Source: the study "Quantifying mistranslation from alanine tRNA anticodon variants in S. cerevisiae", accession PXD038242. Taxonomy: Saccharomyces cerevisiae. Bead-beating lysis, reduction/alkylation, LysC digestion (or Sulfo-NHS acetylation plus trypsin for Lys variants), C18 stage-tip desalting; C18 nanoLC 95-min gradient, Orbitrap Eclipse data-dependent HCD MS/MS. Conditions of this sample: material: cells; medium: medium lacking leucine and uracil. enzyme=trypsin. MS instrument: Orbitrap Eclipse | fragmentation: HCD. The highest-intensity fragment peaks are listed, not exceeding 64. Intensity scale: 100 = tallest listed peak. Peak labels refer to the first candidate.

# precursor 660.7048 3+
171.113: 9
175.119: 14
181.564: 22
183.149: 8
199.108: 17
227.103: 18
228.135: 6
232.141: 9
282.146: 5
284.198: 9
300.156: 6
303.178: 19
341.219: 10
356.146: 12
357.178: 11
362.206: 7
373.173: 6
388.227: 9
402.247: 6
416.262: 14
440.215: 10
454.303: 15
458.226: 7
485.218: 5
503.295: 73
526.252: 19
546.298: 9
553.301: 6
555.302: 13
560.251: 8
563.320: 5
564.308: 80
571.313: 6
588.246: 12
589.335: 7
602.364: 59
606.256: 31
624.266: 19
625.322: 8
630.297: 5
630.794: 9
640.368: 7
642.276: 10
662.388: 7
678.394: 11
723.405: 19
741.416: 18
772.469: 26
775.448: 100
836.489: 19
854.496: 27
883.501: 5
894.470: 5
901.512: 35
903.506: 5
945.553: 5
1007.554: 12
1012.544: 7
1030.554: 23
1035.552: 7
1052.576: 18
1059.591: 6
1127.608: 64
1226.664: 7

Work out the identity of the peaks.
y1 at 175.119, y3 at 402.247, y5 at 678.394, y6 at 775.448, y6²⁺ at 388.227, y7 at 945.553, y8 at 1059.591, b2 at 199.108, b6 at 563.320, b7 at 662.388, b11 at 1035.552, a2 at 171.113, a11 at 1007.554

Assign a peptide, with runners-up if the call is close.
TPPPVAVSTANK(+42.01)PIYINR (prob. 0.99)

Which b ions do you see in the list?
b2, b6, b7 and b11.

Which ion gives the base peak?
At m/z 775.448: y6, corresponding to the last 6 residues (PIYINR), charge 1+.

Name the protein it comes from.
Protein ECM21 (ECM21, P38167), residues 566 to 583.